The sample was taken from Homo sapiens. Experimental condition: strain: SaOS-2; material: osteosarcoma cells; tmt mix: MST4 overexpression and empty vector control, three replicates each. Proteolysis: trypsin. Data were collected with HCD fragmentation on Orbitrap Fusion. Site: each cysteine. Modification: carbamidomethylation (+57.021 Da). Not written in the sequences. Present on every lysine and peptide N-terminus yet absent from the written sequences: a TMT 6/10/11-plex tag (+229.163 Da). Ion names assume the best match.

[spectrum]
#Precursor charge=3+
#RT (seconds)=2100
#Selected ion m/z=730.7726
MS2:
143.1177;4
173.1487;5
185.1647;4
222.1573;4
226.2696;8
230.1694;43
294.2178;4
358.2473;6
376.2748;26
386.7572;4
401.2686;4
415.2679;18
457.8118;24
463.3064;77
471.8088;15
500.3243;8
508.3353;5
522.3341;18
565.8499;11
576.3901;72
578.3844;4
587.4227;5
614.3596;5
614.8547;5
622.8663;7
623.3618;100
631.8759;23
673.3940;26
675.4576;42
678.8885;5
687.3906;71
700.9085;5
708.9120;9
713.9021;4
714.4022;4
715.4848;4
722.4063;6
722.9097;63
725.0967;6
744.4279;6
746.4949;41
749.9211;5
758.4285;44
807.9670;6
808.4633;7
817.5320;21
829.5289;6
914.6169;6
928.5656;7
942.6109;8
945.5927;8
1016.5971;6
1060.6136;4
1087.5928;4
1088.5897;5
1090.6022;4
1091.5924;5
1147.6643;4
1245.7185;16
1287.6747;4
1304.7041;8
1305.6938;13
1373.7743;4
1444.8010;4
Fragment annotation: y1 +K = 376.2748, y2 +S = 463.3064, y3 +I = 576.3901, y4 +V = 675.4576, y5 +A = 746.4949, y6 +A = 817.5320, y7 +Q = 945.5927, y8 +D = 1060.6136, b1 +K = 587.4227, b1++ = 294.2178, b2 +Q = 715.4848, b2++ = 358.2473, b3++ +G = 386.7572, b4 +G = 829.5289, b4++ = 415.2679, b5 +I = 942.6109, b5++ = 471.8088, b6++ +T = 522.3341, b7++ +S = 565.8499, b8 +D = 1245.7185, b8++ = 623.3618, b9 +Q = 1373.7743, b9++ = 687.3906, b10 +A = 1444.8010, b10++ = 722.9097, b11++ +A = 758.4285, b12++ +V = 807.9670, y7-NH3 = 928.5656, b8-H2O++ = 614.3596, b8-NH3++ = 614.8547, b10-H2O++ = 713.9021, b10-NH3++ = 714.4022, b11-NH3++ = 749.9211, a5 = 914.6169, precursor-NH3+++ = 725.0967, whole tag = 230.1694, b12++ isotope = 808.4633
Best match: KQGGITSDQAAVISK (prob. 0.99)
Mods: only the fixed ones; Monoisotopic mass: 2189.2988 Da; Bond coverage: 14 of 14; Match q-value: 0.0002; Protein match: COMM domain-containing protein 1 (COMMD1, Q8N668); Residues the ladder does not order: none